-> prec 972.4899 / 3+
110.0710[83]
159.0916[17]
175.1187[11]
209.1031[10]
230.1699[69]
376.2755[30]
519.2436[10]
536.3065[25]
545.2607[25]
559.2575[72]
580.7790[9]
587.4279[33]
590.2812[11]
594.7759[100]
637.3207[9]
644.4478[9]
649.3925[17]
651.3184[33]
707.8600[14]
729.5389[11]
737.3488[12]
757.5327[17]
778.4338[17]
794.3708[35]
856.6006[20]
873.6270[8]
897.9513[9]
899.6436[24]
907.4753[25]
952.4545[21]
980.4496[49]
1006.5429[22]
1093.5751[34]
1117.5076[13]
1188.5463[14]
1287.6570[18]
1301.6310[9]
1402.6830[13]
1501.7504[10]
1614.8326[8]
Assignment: [TMT6plex]-C[Carbamidomethyl]EAFGWHAIIVDGHSVEELC[Carbamidomethyl]K[TMT6plex]
Chance of being right: 0.99
Close rivals: n/a
Elemental formula: C124[13C]8H201N31[15N]2O37S2
Calculated mass: 2914.4512 Da
Precursor error: -1.1 ppm
Share of listed intensity explained: 81%
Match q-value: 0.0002
Measured neutral mass: 2914.448 Da
Fragment matches:
376.2755: y1
536.3065: y2
649.3925: y3
778.4338: y4
907.4753: y5
1006.5429: y6
1093.5751: y7
1287.6570: y9
1402.6830: y10
1501.7504: y11
1614.8326: y12
519.2436: b2
590.2812: b3
737.3488: b4
794.3708: b5
980.4496: b6
1117.5076: b7
559.2575: b7 2+
1188.5463: b8
594.7759: b8 2+
1301.6310: b9
651.3184: b9 2+
707.8600: b10 2+
952.4545: a6
209.1031: int(HA)
110.0710: imm. H
159.0916: imm. W
230.1699: intact tag

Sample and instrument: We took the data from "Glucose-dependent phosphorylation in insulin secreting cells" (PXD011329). The origin of the sample is Rattus norvegicus. The digesting enzyme was trypsin. Data were collected on LTQ Orbitrap Elite.